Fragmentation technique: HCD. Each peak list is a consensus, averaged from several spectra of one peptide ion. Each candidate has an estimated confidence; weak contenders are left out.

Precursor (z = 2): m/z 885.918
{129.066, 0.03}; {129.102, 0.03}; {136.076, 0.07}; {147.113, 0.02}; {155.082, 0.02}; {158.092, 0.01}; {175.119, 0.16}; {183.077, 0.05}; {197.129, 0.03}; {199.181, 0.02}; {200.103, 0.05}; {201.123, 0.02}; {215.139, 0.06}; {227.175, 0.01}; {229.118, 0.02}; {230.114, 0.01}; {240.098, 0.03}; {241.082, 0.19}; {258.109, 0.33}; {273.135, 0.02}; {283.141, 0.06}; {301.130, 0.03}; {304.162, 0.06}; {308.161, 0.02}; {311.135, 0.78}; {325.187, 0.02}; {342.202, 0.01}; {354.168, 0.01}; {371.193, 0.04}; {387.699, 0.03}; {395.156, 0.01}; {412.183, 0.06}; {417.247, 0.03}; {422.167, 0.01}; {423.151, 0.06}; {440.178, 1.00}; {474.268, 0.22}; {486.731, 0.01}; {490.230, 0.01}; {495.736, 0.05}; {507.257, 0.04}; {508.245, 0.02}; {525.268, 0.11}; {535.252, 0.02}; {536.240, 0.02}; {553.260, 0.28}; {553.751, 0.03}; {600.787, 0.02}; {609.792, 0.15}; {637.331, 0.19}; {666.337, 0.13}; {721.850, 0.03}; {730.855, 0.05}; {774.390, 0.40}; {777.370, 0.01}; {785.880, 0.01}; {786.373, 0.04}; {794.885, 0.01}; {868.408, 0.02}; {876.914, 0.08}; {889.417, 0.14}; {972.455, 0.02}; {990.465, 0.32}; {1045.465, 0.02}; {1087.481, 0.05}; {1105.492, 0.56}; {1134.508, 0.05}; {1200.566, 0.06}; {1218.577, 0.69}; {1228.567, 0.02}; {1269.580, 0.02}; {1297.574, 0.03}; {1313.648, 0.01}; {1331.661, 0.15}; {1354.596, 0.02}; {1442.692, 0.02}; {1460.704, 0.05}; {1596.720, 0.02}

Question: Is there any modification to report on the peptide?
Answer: Yes. Modification entry: cyclisation to pyroglutamate on Q1.

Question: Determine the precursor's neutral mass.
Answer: 1769.821 Da = 2 × (m/z − 1.00728).

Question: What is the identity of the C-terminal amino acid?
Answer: R (arginine).

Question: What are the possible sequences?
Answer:
1. Q(pyro)AQEILDTDHYGLER 99%

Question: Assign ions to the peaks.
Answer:
440.178,b4
311.135,b3
1218.577,y10
1105.492,y9
774.390,y6
258.109,internal-QE
990.465,y8
553.260,b5
474.268,y4
637.331,y5
175.119,y1
609.792,y10^2+
1331.661,y11
889.417,y7
525.268,a5
876.914,precursor-H2O^2+
136.076,immonium Y
304.162,y2
423.151,b4-NH3
412.183,a4
283.141,a3
1200.566,y10-H2O
183.077,b2
495.736,y8^2+
1460.704,y12
1134.508,b10
200.103,internal-AQ
1087.481,y9-H2O
730.855,y12^2+
786.373,y13-NH3^2+
371.193,internal-QEI
721.850,y12-H2O^2+
417.247,y3
1297.574,b11
301.130,internal-HY
240.098,internal-QE-H2O
273.135,internal-HY-CO
1596.720,b14
535.252,b5-H2O
600.787,y10-H2O^2+
155.082,a2
972.455,y8-H2O
536.240,b5-NH3
1269.580,a11
1442.692,y12-H2O
229.118,internal-LD
199.181,internal-IL-CO
1354.596,b12
201.123,internal-LD-CO
422.167,b4-H2O
230.114,internal-QE-CO
785.880,y13-H2O^2+
794.885,y13^2+
1313.648,y11-H2O
486.731,y8-H2O^2+
342.202,internal-ILD
158.092,y1-NH3
227.175,internal-IL

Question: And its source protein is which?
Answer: Lon protease (lon, P0A9M0), residues 315 to 329.

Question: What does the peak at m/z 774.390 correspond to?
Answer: The peak at m/z 774.390 comes from y6, that is, the last 6 residues (HYGLER), charge 1+.

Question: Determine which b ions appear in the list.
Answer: b2, b3, b4, b5, b10, b11, b12 and b14.